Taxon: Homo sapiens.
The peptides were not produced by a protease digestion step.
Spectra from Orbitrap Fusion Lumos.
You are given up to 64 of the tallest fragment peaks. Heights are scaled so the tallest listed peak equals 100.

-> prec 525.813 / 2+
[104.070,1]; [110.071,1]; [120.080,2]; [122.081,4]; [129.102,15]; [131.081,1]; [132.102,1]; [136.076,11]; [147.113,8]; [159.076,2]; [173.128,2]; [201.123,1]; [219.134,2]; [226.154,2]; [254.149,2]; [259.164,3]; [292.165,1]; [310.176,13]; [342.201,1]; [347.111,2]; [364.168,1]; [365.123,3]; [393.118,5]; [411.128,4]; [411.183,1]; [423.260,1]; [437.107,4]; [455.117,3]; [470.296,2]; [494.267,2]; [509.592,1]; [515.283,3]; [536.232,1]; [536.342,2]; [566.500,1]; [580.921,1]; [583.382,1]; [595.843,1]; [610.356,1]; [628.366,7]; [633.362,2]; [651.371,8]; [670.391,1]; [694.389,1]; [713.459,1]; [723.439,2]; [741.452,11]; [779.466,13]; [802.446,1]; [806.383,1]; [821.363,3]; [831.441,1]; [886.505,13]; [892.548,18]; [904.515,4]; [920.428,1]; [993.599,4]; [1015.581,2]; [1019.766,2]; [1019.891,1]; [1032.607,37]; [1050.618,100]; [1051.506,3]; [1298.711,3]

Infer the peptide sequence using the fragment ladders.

The 2+ precursor at m/z 525.813 corresponds to a neutral mass of 1049.611 Da.

y ladder (C-terminus first), start = water + proton (19.018):
y1 147.113: +128.095 = K
y2 310.176: +163.063 = Y
y3 423.260: +113.084 = L/I
y4 536.342: +113.082 = L/I
y5 651.371: +115.029 = D
y6 779.466: +128.095 = K
y7 892.548: +113.082 = L/I
y8 993.599: +101.051 = T
Step from the final y ion to the whole peptide (MH+): 57.02 = G

b series, read from the N-terminus, beginning at a proton (1.007):
b2 159.076: +158.069 = a gap that could be A + S, or G + T
b? 515.283: +356.207 = residues left unassigned
b? 628.366: +113.083 = L/I
b? 741.452: +113.086 = L/I
b? 904.515: +163.063 = Y
Delta (MH+ - H2O - last b): 128.09 = K

Peptide match GTLKDLIYK; calc. mass 1049.612 Da. These steps cannot tell L from I.

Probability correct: 99%
Peak assignments:
ion	m/z
y1-H2O	129.102
a2	131.081
imm. Y	136.076
y1	147.113
b2	159.076
b3-H2O	254.149
y2-H2O	292.165
y2	310.176
int DLI	342.201
y3	423.260
int LKDL	470.296
b5	515.283
y4	536.342
b6-H2O	610.356
b6	628.366
y5-H2O	633.362
y5	651.371
a7	713.459
b7-H2O	723.439
b7	741.452
y6	779.466
b8-H2O	886.505
y7	892.548
b8	904.515
y8	993.599
prec	1050.618